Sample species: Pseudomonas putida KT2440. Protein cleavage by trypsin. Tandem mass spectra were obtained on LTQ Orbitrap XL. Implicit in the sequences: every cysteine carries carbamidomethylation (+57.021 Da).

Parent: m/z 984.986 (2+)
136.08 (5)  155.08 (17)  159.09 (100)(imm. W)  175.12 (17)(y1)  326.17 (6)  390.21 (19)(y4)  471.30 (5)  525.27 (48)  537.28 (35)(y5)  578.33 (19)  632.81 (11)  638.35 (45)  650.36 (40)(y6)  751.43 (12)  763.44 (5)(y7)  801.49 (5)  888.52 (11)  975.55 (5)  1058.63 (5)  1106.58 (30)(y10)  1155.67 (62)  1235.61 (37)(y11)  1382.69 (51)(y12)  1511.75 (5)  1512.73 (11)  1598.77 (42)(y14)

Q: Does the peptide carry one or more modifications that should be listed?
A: No, there is none to report.

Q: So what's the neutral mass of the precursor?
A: That works out to 1967.957 Da: (m/z − 1.00728) × 2.

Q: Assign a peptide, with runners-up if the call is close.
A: LAWSEFEDDLLLFASGR 99%

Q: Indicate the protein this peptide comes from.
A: JmjC domain-containing protein (PP_4017, Q88FR6), residues 321 to 337.

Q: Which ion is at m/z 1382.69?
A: m/z 1382.69 corresponds to y12, i.e. the last 12 residues (FEDDLLLFASGR), charge 1+.

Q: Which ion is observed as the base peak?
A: m/z 159.09: imm. W, the immonium ion of tryptophan.

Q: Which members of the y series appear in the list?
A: y1, y4, y5, y6, y7, y10, y11, y12 and y14.